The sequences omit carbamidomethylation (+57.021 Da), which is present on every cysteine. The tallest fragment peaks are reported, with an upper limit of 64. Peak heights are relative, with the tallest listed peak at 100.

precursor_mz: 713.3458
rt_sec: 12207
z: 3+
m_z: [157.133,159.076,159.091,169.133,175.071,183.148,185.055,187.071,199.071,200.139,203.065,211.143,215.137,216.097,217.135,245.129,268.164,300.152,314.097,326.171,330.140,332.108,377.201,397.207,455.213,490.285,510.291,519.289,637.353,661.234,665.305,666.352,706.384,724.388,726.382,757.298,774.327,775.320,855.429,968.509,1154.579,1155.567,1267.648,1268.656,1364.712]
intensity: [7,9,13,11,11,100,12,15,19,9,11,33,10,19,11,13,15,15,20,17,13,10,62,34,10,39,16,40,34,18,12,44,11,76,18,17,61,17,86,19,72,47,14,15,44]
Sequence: DSESQNLPIGELMSFITEK
P(correct): 0.99
Mods: none
Molecular formula: C92H148N22O34S
Precursor error: -4.4 ppm
Share of listed intensity explained: 78%
Bond coverage: 12 of 18
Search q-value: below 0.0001
Species: Pseudomonas aeruginosa
Neutral mass: 2137.016 Da
Order taken from the database: D1-S2, S4-N6, G10-E11, T17-K19
Peak identities: y3 (377.201), y4 (490.285), y5 (637.353), y6 (724.388), y7 (855.429), y8 (968.509), y10 (1154.579), y11 (1267.648), y12 (1364.712), b2 (203.065), b3 (332.108), b6 (661.234), b7 (774.327), y6-18 (706.384), b2-18 (185.055), b3-18 (314.097), b7-17 (757.298), a2 (175.071), internal GE-28 (159.076), internal LP-28 (183.148), internal GE (187.071), internal LP (211.143), internal IT (215.137), internal SQ (216.097), internal LM-28 (217.135), internal LM (245.129), internal PIG (268.164), internal IGE (300.152), internal SQN (330.140), internal PIGE (397.207), internal PIGEL (510.291), y11 M+1 (1268.656)

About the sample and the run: Sample from Pseudomonas aeruginosa PAO1. Experimental condition: material: cells; medium: M9 minimal medium; time: 16 h (mid-log phase). Protease used: trypsin. Note that the instrument was Q Exactive.